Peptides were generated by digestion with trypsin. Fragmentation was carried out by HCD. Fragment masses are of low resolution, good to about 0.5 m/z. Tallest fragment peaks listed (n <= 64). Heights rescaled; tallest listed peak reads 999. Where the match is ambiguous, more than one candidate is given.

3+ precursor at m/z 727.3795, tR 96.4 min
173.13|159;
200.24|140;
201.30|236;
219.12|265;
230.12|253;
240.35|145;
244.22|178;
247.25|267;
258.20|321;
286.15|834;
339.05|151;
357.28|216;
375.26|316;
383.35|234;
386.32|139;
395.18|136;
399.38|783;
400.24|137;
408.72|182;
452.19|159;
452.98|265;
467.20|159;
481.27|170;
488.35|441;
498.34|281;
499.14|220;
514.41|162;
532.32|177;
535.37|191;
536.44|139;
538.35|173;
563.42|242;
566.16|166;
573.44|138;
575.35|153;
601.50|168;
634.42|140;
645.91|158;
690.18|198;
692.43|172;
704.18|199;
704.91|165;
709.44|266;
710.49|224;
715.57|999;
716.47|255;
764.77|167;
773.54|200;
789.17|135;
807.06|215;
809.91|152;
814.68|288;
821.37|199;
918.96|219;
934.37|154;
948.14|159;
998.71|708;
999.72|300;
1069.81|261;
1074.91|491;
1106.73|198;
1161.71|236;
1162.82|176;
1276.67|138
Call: N(+0.98)GIFVEDKDSPYVNLIVTR
Conf.: almost certain, 98%
Formula: C98H154N24O32
Calculated mass: 2179.1161 Da
Explained intensity: 33%
Cleavages seen: 10 of 18
Observed mass: 2179.117 Da
Residues the ladder does not order: N1-G2, F4-V5, E6-K8, S10-Y12, V17-R19
Peak identities: 173.13 = b2; 258.20 = a3; 286.15 = b3; 357.28 = y3-H2O; 375.26 = y3; 452.98 = b8(2+); 488.35 = y4; 532.32 = b5; 601.50 = y5; 715.57 = y6; 716.47 = y6 13C; 814.68 = y7; 948.14 = y16(2+); 1161.71 = y10; 1162.82 = y10 13C; 1276.67 = y11